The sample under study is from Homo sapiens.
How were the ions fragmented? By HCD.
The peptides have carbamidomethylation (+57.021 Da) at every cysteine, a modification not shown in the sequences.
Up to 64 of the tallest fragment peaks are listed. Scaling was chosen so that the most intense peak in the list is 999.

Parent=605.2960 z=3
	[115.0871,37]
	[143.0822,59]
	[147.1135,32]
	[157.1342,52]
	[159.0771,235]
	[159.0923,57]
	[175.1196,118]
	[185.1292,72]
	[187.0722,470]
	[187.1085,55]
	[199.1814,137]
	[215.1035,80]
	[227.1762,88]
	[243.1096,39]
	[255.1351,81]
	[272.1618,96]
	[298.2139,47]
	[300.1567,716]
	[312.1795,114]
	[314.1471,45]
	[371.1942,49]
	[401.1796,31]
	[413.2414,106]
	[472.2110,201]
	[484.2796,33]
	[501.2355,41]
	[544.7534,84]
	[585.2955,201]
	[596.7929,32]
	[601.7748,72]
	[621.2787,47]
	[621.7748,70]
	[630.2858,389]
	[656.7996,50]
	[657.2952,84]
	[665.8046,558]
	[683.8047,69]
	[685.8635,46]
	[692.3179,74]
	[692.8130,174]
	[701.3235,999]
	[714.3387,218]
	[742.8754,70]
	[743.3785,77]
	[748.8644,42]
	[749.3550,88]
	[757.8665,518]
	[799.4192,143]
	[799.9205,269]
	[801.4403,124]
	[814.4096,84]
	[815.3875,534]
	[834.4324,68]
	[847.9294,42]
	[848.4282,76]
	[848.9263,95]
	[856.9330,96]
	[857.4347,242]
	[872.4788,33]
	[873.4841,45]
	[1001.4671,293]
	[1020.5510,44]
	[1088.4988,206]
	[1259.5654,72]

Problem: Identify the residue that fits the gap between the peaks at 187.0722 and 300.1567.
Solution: The step is 113.0845; leucine or isoleucine (L/I) has residue mass 113.0841 and matches it.

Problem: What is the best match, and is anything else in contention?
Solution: {"DALLAAGNSWTELCHR": "99%"}

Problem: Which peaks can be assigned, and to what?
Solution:
115.09 → internal-AA-CO
143.08 → internal-AA
157.13 → internal-AL-CO
159.08 → a2
159.09 → imm. W
175.12 → y1
185.13 → internal-AL
187.07 → b2
199.18 → internal-LL-CO
227.18 → internal-LL
243.11 → internal-AGN
272.16 → a3
298.21 → internal-ALL
300.16 → b3
312.18 → y2
314.15 → internal-AAGN
413.24 → b4
472.21 → y3
484.28 → b5
501.24 → y7²⁺
544.75 → y8²⁺
585.30 → y4
601.77 → y9²⁺
621.28 → y10-H2O²⁺
621.77 → y10-NH3²⁺
630.29 → y10²⁺
656.80 → y11-H2O²⁺
657.30 → y11-NH3²⁺
665.80 → y11²⁺
692.32 → y12-H2O²⁺
692.81 → y12-NH3²⁺
701.32 → y12²⁺
714.34 → y5
748.86 → y13-H2O²⁺
749.36 → y13-NH3²⁺
757.87 → y13²⁺
814.41 → y14²⁺
815.39 → y6
1001.47 → y7
1088.50 → y8
1259.57 → y10

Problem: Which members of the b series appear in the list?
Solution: b2, b3, b4 and b5.

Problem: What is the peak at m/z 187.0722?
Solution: The peak at m/z 187.0722 is the ion b2, which here means the first 2 residues (DA), charge 1+.